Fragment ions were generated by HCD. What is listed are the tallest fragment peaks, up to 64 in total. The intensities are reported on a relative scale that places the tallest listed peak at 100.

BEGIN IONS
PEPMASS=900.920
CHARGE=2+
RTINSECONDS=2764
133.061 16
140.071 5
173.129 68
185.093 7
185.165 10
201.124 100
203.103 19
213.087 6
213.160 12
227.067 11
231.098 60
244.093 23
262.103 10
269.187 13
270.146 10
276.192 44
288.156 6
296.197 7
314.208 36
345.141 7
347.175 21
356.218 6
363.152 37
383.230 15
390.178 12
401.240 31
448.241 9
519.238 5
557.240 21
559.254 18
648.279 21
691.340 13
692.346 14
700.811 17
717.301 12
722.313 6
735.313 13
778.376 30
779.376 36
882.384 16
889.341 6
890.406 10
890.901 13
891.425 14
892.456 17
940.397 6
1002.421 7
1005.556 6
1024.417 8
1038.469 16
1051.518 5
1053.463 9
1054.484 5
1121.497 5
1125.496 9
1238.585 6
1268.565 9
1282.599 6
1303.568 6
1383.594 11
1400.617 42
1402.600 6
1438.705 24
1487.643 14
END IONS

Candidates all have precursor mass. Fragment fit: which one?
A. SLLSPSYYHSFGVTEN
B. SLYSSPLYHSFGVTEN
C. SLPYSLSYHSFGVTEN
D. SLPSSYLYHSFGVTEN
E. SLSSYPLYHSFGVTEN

A fits best.

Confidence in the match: 90%
Peak assignments:
133.061 → y1
262.103 → y2
363.152 → y3
519.238 → y5
890.406 → y8
1053.463 → y9
1303.568 → y11
1400.617 → y12
700.811 → y12^2
1487.643 → y13
201.124 → b2
314.208 → b3
401.240 → b4
1282.599 → b11
1438.705 → b13
244.093 → y2-H2O
345.141 → y3-H2O
1383.594 → y12-NH3
735.313 → y13-H2O^2
296.197 → b3-H2O
383.230 → b4-H2O
173.129 → a2
185.093 → internal-SP
203.103 → internal-TE-CO
213.087 → internal-TE-H2O
231.098 → internal-TE
648.279 → internal-PSYYH